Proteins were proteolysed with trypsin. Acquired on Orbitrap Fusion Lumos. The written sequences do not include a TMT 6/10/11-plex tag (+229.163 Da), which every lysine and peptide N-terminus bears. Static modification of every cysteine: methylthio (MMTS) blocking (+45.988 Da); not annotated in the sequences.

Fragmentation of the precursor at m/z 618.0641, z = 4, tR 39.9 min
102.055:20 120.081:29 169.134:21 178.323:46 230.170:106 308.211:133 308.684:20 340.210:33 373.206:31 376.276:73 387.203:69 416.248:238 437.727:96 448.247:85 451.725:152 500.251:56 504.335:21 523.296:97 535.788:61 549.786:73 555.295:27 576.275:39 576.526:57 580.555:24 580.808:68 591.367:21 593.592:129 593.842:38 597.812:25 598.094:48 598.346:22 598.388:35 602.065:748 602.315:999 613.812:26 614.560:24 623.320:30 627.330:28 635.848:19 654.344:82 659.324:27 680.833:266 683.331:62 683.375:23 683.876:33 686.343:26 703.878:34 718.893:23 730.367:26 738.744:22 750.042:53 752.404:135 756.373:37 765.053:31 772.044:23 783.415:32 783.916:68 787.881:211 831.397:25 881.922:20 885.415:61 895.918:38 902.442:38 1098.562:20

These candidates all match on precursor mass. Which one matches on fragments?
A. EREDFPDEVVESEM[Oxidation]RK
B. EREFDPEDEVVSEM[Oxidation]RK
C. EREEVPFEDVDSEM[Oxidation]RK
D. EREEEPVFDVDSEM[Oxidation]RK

EREEEPVFDVDSEM[Oxidation]RK, listed as D. Series b and y, matched ions: 6 for A, 6 for B, 11 for C and 17 for D.

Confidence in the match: very high, 99%
Annotation: 102.055 -> Imm-E, 120.081 -> Imm-F, 230.170 -> intact tag, 308.211 -> y3-CH4SO^2+, 340.210 -> y3^2+, 376.276 -> y1, 387.203 -> b4^2+, 416.248 -> y5-CH4SO^2+, 448.247 -> y5^2+, 451.725 -> b5^2+, 500.251 -> b6^2+, 523.296 -> y7-CH4SO^2+, 549.786 -> b7^2+, 555.295 -> y7^2+, 602.065 -> parent-CH4SO^4+, 602.315 -> parent-CH4SO^4+ iso1, 613.812 -> parent-NH3^4+, 623.320 -> b8^2+, 627.330 -> b3-NH3, 654.344 -> y9-CH4SO^2+, 680.833 -> b9^2+, 686.343 -> y9^2+, 730.367 -> b10^2+, 756.373 -> b4-NH3, 787.881 -> b11^2+, 831.397 -> b12^2+, 885.415 -> b5-NH3, 895.918 -> b13^2+, 902.442 -> b5, 1098.562 -> b7